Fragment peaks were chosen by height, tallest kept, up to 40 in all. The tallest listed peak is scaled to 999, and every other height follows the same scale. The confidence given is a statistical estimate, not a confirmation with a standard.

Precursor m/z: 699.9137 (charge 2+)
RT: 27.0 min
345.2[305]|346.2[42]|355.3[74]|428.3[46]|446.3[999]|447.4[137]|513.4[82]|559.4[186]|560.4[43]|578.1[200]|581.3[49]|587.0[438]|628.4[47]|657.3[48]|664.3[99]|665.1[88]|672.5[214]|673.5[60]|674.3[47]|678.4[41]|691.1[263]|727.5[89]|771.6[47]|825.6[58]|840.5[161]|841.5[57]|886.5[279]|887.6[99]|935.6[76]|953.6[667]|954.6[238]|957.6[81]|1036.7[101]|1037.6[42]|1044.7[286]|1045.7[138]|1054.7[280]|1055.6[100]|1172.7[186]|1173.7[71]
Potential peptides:
#1 ILQSADVIITPTK (prob. 0.99)
PTMs: none; Calculated mass: 1397.8130 Da; Share of listed intensity explained: 92%; Bonds covered: 9 of 12; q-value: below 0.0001; Neutral mass: 1397.813 Da; Residues the ladder does not order: P11-K13
Peak annotations: [(345.2, "y3"), (446.3, "y4"), (559.4, "y5"), (672.5, "y6"), (771.6, "y7"), (886.5, "y8"), (957.6, "y9"), (1044.7, "y10"), (1172.7, "y11"), (587.0, "y11^2"), (355.3, "b3"), (513.4, "b5"), (628.4, "b6"), (727.5, "b7"), (840.5, "b8"), (953.6, "b9"), (1054.7, "b10"), (428.3, "y4-H2O"), (578.1, "y11-H2O^2"), (935.6, "b9-H2O"), (1036.7, "b10-H2O"), (691.1, "precursor-H2O^2"), (447.4, "y4 iso1"), (560.4, "y5 iso1"), (673.5, "y6 iso1"), (841.5, "b8 iso1"), (887.6, "y8 iso1"), (954.6, "b9 iso1"), (1045.7, "y10 iso1"), (1055.6, "b10 iso1"), (1173.7, "y11 iso1")]

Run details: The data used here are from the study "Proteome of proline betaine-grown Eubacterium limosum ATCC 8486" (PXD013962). Organism of origin: Eubacterium limosum. Experimental condition: strain: ATCC 8486; material: cells; medium: defined medium with 50 mM proline betaine; treatment: growth substrate proline betaine. Protease for the digest: trypsin. Instrument used: Orbitrap Fusion. Fragment masses are of low resolution, good to about 0.5 m/z.